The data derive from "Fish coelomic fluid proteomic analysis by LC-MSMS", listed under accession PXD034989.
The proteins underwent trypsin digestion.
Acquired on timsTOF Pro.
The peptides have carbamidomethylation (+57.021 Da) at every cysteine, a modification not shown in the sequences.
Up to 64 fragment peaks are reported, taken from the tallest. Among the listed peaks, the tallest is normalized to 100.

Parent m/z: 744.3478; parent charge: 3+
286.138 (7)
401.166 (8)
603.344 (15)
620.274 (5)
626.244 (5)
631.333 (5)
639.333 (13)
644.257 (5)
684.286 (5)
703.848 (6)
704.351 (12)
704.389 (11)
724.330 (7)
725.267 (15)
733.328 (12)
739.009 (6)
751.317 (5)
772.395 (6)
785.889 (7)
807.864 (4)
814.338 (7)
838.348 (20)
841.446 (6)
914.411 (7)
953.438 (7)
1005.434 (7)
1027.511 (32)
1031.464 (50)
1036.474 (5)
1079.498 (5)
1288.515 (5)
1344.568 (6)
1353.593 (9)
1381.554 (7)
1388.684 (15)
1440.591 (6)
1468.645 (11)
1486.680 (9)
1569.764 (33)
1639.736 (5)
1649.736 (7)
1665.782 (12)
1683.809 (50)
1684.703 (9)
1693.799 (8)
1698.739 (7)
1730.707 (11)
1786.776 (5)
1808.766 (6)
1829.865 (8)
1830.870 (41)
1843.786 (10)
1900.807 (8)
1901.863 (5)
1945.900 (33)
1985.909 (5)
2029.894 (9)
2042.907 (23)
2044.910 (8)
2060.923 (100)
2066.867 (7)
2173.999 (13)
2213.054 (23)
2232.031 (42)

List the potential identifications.
1. GLDDFNYEHIGEHTGTNIAK (prob. 99%)

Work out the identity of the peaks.
y18 (2060.923); y15 (1683.809); y16 (1830.870); y14 (1569.764); y17 (1945.900); y10 (1027.511); y18-H2O (2042.907); y6 (603.344); y13-H2O (1388.684); y12++ (639.333); y19 (2173.999); y15-H2O (1665.782); y7 (704.389); b17 (1900.807); b4 (401.166); b3 (286.138); y8 (841.446); y13++ (703.848); b16 (1786.776); b6-H2O (644.257)

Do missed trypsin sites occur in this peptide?
None present.

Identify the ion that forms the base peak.
mz=2060.923; ion=y18; description=the last 18 residues (DDFNYEHIGEHTGTNIAK), charge 1+

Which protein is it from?
C3/C5 convertase (A0A8C2GM12, Cyprinus carpio), residues 335 to 354; number of other genes with the same peptide: 1.

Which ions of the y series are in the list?
y6, y7, y8, y10, y12, y13, y14, y15, y16, y17, y18 and y19.